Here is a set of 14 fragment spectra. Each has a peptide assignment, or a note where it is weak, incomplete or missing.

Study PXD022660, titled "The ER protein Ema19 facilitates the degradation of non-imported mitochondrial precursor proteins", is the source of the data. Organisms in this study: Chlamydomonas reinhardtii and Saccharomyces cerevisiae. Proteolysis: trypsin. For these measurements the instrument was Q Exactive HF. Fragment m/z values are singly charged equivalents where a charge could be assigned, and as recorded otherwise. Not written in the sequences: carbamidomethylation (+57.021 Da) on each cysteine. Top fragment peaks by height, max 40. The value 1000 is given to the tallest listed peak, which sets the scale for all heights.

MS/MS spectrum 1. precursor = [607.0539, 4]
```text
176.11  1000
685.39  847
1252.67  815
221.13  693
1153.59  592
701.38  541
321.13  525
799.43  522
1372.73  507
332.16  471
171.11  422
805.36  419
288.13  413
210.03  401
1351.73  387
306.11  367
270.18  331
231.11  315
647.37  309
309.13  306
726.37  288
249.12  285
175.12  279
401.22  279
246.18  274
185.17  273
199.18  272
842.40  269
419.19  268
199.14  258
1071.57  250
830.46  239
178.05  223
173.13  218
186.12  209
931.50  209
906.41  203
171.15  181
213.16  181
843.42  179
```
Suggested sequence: FTAGQTHFYPGFSGKNPNDIVK
Posterior probability: 0.90
Fragment assignments: 221.13 = a(2) | 231.11 = b(2)-H2O | 246.18 = y(2) | 249.12 = b(2) | 685.39 = y(6) | 726.37 = y(20)(3+) | 799.43 = y(7) | 805.36 = b(15)-NH3(2+) | 1071.57 = y(10) | 1372.73 = y(13)

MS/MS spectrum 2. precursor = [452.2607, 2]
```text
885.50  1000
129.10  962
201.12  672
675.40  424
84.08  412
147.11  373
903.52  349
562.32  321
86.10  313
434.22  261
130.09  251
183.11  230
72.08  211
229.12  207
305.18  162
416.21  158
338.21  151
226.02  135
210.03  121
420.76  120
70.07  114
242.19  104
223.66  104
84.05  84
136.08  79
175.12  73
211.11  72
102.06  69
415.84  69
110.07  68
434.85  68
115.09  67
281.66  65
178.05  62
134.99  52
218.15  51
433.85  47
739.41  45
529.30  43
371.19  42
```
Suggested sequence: EVLKESAK
Posterior probability: 0.99
Fragment assignments: 72.08 = Imm-V | 84.05 = Imm-E-H2O | 84.08 = Imm-K-NH3 | 86.10 = Imm-L/I | 102.06 = a(1) | 129.10 = y(1)-H2O | 130.09 = y(1)-NH3 | 147.11 = y(1) | 201.12 = a(2) | 211.11 = b(2)-H2O | 218.15 = y(2) | 229.12 = b(2) | 242.19 = LK internal | 281.66 = y(5)(2+) | 305.18 = y(3) | 338.21 = y(6)(2+) | 416.21 = y(4)-H2O | 434.22 = y(4) | 562.32 = y(5) | 675.40 = y(6) | 739.41 = b(7)-H2O | 903.52 = precursor

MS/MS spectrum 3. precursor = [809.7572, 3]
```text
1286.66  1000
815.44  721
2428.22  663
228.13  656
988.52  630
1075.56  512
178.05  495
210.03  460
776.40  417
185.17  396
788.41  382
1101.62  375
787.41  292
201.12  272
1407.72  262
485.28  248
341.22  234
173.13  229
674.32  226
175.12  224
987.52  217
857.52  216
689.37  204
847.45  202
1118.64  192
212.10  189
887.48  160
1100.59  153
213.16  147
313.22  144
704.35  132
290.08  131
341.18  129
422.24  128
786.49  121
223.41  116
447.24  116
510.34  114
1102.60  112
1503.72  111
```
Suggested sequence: GVAILGVESVTDPNPYPTGLYHK
Posterior probability: 0.90
Fragment assignments: 228.13 = b(3) | 313.22 = a(4) | 341.22 = b(4) | 815.44 = y(7) | 1075.56 = y(9) | 1286.66 = y(11)

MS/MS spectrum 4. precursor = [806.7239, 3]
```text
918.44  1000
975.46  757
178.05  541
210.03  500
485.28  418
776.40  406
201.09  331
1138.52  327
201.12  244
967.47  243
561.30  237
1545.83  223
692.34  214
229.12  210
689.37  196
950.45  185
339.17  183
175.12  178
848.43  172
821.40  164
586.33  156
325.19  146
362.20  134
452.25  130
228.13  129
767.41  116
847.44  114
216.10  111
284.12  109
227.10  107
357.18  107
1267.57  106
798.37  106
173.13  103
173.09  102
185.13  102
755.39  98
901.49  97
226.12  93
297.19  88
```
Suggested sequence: EALPLNNTNLAEYGPEMAQSQK
Posterior probability: 0.90
Fragment assignments: 173.09 = a(2) | 185.13 = AL internal | 201.09 = b(2) | 216.10 = NT internal | 227.10 = PE internal | 228.13 = LN internal | 284.12 = GPE internal | 325.19 = PLN internal | 362.20 = y(3) | 561.30 = y(5) | 692.34 = y(6) | 918.44 = y(8) | 950.45 = b(9)-NH3 | 975.46 = y(9) | 1138.52 = y(10) | 1267.57 = y(11)

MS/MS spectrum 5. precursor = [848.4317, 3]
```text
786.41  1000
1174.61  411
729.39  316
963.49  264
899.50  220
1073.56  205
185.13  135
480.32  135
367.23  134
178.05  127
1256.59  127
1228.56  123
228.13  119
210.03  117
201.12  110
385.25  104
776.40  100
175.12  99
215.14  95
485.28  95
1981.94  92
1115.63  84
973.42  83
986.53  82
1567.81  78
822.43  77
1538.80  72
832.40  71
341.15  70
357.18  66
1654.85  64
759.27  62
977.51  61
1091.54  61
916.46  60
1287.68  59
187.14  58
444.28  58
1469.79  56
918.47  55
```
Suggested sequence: ALVTISGNCPNEITSSIGPNELTR
Posterior probability: 0.90
Fragment assignments: 175.12 = y(1) | 185.13 = b(2) | 187.14 = TI-CO internal | 201.12 = VT internal | 215.14 = TI internal | 341.15 = PNE internal | 357.18 = NEI internal | 367.23 = b(4)-H2O | 385.25 = b(4) | 480.32 = b(5)-H2O | 729.39 = y(6) | 786.41 = y(7) | 899.50 = y(8) | 916.46 = b(9) | 986.53 = y(9) | 1073.56 = y(10) | 1174.61 = y(11) | 1256.59 = b(12)

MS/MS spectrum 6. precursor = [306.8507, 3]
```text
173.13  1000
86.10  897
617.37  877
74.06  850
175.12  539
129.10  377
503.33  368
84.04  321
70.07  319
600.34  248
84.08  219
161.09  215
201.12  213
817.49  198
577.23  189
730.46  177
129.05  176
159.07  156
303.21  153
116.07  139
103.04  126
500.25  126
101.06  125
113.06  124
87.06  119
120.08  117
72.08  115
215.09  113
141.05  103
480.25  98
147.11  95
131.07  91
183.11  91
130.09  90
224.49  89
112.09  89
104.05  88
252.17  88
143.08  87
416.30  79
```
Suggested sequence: TSLNSIKR
Posterior probability: 0.99
Fragment assignments: 74.06 = a(1) | 84.08 = Imm-K-NH3 | 86.10 = Imm-L/I | 87.06 = Imm-N | 112.09 = Imm-R-NH3 | 161.09 = a(2) | 173.13 = SL-CO internal | 175.12 = y(1) | 183.11 = SL-H2O internal | 201.12 = SL internal | 252.17 = y(4)(2+) | 303.21 = y(2) | 416.30 = y(3) | 503.33 = y(4) | 600.34 = y(5)-NH3 | 617.37 = y(5) | 730.46 = y(6) | 817.49 = y(7)

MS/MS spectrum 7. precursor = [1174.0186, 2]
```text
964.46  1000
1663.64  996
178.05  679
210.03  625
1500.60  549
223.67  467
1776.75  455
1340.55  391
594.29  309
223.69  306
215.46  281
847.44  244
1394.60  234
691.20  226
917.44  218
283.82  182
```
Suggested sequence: VGQNATLYCDTCPCLTCSVK
Posterior probability: 0.90
Fragment assignments: 594.29 = y(5) | 847.44 = b(8) | 964.46 = y(8) | 1340.55 = y(11) | 1500.60 = y(12) | 1663.64 = y(13) | 1776.75 = y(14)

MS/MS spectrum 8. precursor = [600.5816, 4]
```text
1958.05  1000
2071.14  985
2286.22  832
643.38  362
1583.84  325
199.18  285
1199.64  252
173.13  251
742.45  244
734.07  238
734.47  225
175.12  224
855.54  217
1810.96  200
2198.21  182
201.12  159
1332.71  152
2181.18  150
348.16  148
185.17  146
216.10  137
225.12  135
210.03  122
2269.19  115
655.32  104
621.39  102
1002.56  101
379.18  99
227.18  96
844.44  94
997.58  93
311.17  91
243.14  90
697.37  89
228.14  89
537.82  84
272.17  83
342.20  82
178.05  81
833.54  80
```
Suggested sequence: LSQLFARPINNGNLFANRPTR
Posterior probability: 0.90
Fragment assignments: 173.13 = a(2) | 175.12 = y(1) | 201.12 = b(2) | 216.10 = SQ internal | 228.14 = IN internal | 311.17 = b(3)-H2O | 697.37 = y(6)-NH3 | 844.44 = y(7)-NH3 | 1583.84 = y(14) | 1958.05 = y(17) | 2071.14 = y(18) | 2181.18 = y(19)-H2O | 2269.19 = y(20)-NH3 | 2286.22 = y(20)

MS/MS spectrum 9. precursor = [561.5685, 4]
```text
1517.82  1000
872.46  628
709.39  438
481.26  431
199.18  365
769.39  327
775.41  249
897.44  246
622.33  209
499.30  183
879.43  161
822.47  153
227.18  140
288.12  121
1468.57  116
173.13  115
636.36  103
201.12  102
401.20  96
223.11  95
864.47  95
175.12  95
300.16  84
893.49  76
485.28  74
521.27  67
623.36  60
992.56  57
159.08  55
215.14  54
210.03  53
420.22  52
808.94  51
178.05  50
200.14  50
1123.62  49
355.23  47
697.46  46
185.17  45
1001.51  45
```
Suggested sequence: LLTGELVPNEGKVEKHPNLR
Posterior probability: 0.90
Fragment assignments: 175.12 = y(1) | 199.18 = a(2) | 227.18 = b(2) | 288.12 = TGE internal | 300.16 = GEL internal | 401.20 = LTGE internal | 499.30 = y(4) | 636.36 = y(5) | 808.94 = y(14)(2+) | 864.47 = b(16)-NH3(2+) | 893.49 = y(7) | 992.56 = y(8) | 1123.62 = b(11) | 1517.82 = y(13)

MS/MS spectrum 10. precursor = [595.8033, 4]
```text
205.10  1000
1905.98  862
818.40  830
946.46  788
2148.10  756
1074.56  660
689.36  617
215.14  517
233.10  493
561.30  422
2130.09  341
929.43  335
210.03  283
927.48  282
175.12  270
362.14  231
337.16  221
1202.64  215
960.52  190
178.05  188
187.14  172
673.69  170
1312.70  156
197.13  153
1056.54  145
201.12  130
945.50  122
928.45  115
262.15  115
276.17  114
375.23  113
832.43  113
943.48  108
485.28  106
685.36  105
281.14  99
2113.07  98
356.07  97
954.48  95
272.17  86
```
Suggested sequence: TMEIGGDRVTVFKQEQGEISR
Posterior probability: 0.99
Fragment assignments: 175.12 = y(1) | 201.12 = VT internal | 205.10 = a(2) | 233.10 = b(2) | 262.15 = y(2) | 276.17 = FK internal | 362.14 = b(3) | 375.23 = y(3) | 561.30 = y(5) | 673.69 = y(18)(3+) | 689.36 = y(6) | 818.40 = y(7) | 928.45 = y(8)-H2O | 929.43 = y(8)-NH3 | 946.46 = y(8) | 1056.54 = y(9)-H2O | 1074.56 = y(9) | 1905.98 = y(17) | 2130.09 = y(19)-H2O | 2148.10 = y(19)

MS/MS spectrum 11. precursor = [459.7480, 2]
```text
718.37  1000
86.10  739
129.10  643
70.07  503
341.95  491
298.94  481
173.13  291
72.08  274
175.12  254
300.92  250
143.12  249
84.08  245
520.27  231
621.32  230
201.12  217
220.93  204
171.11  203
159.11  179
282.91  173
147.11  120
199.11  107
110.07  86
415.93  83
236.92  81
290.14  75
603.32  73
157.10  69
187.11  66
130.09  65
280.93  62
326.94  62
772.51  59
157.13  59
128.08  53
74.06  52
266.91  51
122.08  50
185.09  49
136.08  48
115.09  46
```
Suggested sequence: ISPTSANTK
Posterior probability: 0.99
Fragment assignments: 70.07 = Imm-P | 74.06 = Imm-T | 84.08 = Imm-K-NH3 | 86.10 = Imm-L/I | 129.10 = y(1)-H2O | 130.09 = y(1)-NH3 | 147.11 = y(1) | 157.10 = SP-CO internal | 171.11 = PT-CO internal | 173.13 = a(2) | 185.09 = SP internal | 199.11 = PT internal | 201.12 = b(2) | 520.27 = y(5) | 621.32 = y(6) | 718.37 = y(7)

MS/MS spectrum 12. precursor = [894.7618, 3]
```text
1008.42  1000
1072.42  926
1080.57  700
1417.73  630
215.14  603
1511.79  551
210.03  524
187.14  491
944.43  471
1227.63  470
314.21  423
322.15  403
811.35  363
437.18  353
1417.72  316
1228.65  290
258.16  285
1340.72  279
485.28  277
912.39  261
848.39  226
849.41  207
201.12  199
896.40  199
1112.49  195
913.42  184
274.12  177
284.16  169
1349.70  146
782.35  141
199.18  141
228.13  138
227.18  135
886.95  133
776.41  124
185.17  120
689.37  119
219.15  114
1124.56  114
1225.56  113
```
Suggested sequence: TLVLVSHSQDFLNGVCTNM(+15.99)IDM(+15.99)R
Posterior probability: 0.99
Fragment assignments: 187.14 = a(2) | 215.14 = b(2) | 228.13 = LN internal | 258.16 = y(2)-CH4SO | 314.21 = b(3) | 322.15 = y(2) | 437.18 = y(3) | 811.35 = y(6) | 848.39 = y(7)-CH4SO | 912.39 = y(7) | 1008.42 = y(8)-CH4SO | 1072.42 = y(8) | 1080.57 = b(10) | 1225.56 = y(21)-H2O(2+) | 1227.63 = b(11) | 1340.72 = b(12) | 1511.79 = b(14)

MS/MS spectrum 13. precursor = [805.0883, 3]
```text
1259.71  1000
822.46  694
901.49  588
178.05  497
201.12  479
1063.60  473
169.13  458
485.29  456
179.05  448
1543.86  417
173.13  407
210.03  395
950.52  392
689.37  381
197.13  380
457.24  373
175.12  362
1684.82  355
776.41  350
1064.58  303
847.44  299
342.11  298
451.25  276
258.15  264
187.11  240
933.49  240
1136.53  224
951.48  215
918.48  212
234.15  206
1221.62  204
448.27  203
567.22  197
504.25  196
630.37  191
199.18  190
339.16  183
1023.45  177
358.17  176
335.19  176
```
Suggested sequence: VTANAPGDGNGSLPVLQSSSILTSK
Posterior probability: 0.90
Fragment assignments: 173.13 = a(2) | 201.12 = b(2) | 234.15 = y(2) | 258.15 = GSL internal | 335.19 = y(3) | 358.17 = TANA internal | 448.27 = y(4) | 457.24 = b(5) | 630.37 = y(12)(2+) | 822.46 = y(8) | 933.49 = y(9)-NH3 | 950.52 = y(9) | 1023.45 = b(12)-H2O | 1063.60 = y(10) | 1136.53 = b(13)-H2O | 1259.71 = y(12)

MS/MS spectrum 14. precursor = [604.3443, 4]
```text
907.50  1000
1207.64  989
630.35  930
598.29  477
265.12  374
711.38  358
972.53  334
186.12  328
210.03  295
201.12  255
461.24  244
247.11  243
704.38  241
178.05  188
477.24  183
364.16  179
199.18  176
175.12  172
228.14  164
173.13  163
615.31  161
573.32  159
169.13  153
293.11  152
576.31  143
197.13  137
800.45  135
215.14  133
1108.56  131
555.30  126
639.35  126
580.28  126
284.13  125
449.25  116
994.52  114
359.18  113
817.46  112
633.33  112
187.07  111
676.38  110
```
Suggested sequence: VGKENFALIHVSLVPVIHGEQK
Posterior probability: 0.60
Fragment assignments: 461.24 = y(4) | 555.30 = b(10)(2+) | 580.28 = y(5)-H2O | 598.29 = y(5) | 633.33 = PVIHGE internal | 639.35 = b(12)-H2O(2+) | 711.38 = y(6) | 907.50 = y(8)